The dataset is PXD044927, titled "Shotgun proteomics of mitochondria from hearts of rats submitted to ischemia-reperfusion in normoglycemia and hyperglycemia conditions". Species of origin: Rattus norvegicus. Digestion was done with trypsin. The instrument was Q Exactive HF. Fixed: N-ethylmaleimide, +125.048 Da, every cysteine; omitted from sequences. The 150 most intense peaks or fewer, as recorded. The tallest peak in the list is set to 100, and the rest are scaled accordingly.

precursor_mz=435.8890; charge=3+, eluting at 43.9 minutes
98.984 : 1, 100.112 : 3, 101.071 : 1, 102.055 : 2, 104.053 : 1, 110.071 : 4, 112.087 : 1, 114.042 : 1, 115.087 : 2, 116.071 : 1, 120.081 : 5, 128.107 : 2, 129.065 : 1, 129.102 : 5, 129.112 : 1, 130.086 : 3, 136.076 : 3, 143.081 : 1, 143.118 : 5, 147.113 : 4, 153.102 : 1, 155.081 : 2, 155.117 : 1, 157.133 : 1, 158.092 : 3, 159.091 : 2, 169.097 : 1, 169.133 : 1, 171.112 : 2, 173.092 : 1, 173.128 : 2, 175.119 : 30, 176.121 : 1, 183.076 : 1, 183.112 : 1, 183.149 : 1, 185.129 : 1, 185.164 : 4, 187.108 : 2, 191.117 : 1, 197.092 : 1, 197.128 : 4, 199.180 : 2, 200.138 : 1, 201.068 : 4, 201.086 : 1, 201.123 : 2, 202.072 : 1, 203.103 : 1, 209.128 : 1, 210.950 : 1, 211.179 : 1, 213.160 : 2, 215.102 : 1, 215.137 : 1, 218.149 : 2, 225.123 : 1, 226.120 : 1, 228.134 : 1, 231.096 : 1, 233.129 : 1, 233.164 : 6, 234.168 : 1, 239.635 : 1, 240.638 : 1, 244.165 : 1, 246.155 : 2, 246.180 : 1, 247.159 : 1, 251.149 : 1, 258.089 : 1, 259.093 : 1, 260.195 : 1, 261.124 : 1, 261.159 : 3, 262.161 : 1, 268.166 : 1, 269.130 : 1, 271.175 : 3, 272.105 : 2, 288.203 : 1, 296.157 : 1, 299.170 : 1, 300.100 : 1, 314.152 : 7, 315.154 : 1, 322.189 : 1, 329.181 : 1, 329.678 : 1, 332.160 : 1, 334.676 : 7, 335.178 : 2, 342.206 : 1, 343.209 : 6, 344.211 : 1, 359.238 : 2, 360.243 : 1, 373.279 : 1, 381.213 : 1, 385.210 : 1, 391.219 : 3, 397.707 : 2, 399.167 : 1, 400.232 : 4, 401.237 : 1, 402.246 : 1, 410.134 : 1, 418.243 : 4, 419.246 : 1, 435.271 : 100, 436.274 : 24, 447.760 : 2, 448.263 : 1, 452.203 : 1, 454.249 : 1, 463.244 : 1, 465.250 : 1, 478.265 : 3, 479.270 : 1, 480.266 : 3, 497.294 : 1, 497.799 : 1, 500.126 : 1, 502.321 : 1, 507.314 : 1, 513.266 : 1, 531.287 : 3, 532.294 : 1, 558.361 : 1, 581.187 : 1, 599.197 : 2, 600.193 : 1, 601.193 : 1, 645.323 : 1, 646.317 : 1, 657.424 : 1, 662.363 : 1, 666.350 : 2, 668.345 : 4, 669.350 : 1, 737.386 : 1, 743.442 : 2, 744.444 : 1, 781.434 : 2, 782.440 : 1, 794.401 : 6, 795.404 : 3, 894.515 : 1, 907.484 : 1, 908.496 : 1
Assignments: Imm-H = 110.071; Imm-R-NH3 = 112.087; Imm-R = 129.112; a2 = 143.118; b2-H2O = 153.102; y1-NH3 = 158.092; Imm-W = 159.091; b2 = 171.112; y1 = 175.119; y1 isotope = 176.121; y2 = 246.155; y2 isotope = 247.159; y3 = 343.209; y3 isotope = 344.211; y7 2+ = 397.707; b3 = 399.167; int GAWH = 452.203; y8 2+ = 454.249; y4-NH3 = 463.244; y4 = 480.266; y5 = 666.350; y6 = 737.386; y7 = 794.401; y7 isotope = 795.404; y8 = 907.484
Best candidate: VACIGAWHPAR
Match probability: 0.99
Mods: only the fixed ones | Molecular formula: C59H88N18O14S | Error: +0.3 ppm | Matched intensity: 21% | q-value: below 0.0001 | Neutral mass: 1304.645 Da | Residues the ladder does not order: V1-A2
Further peaks fit a co-eluting peptide: EALVIIHENIR [z=3] - b2 = 201.086; y2 = 288.203; y3 = 402.246; y4 = 531.287; y5 = 668.345; y6 = 781.434; y7 = 894.515